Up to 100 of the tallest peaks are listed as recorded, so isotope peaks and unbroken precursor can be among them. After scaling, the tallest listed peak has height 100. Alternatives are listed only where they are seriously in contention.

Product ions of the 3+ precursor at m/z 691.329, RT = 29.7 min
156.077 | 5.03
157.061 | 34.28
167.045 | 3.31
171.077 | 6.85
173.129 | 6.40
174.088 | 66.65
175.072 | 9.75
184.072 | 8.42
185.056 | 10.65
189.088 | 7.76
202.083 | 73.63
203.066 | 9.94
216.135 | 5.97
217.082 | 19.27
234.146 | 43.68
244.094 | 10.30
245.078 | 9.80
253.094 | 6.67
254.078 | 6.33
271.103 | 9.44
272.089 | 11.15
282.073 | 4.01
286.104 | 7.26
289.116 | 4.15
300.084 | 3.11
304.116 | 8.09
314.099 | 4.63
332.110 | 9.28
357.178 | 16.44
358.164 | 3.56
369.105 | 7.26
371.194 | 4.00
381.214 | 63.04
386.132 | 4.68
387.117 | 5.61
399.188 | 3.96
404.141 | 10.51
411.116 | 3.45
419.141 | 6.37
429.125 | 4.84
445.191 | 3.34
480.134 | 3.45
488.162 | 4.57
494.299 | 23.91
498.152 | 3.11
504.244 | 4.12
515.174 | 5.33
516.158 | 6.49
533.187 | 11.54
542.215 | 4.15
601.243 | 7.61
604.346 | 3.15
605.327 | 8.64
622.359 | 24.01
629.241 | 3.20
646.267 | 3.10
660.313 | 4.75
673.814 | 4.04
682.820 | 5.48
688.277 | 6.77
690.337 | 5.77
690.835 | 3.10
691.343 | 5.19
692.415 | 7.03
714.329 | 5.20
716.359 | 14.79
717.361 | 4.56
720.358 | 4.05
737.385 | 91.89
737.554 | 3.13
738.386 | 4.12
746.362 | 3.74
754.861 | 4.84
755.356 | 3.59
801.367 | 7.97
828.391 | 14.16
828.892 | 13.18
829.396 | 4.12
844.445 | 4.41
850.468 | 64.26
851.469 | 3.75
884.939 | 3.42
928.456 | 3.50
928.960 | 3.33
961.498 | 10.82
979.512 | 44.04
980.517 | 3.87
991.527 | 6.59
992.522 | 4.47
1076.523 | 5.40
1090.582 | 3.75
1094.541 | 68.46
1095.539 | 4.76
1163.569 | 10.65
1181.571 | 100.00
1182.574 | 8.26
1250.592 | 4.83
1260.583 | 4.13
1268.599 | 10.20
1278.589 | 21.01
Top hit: TDSLFEC[+57.0215]EVFKPEQTNK (probable)
Formula: C90H138N22O32S | Backbone bonds with an ion: 8 of 16 | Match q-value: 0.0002 | Precursor neutral mass: 2070.965 Da | Stretches of unproven order: T1-D2, E6-E8, P12-K17
Assigned peaks: a_2 189.088, b_2 217.082, b_3-18 286.104, b_3 304.116, b_4-18 399.188, y_6 716.359, y_6 isotope 717.361, y_12(2+) 754.861, y_12(2+) isotope 755.356, y_13(2+) 828.391, y_13(2+) isotope 828.892, y_13(2+) 2nd isotope 829.396, y_7 844.445, y_14(2+) 884.939, y_15(2+) 928.456, y_15(2+) isotope 928.960, y_8 991.527, y_8 isotope 992.522, y_9 1090.582
Further peaks fit a co-eluting peptide: NSSDEIDQIFSK (2+, m/z 691.83): b_2 202.083, y_2 234.146, b_3 289.116, y_3 381.214, b_4 404.141, y_4 494.299, b_5 533.187, y_5 622.359, b_6 646.267, y_6 737.385, y_7 850.468, y_8 979.512, y_9 1094.541, y_10 1181.571

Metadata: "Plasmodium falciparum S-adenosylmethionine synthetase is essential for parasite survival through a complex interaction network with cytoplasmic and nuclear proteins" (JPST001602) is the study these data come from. Recorded for this sample: organism: Plasmodium falciparum; strain: NF54; extract: streptavidin pull-down of biotinylated proteins; method: nanoLC-MS/MS Orbitrap Exploris 480 DDA positive mode. Digestion of the proteins employed trypsin. MS/MS fragmentation: HCD.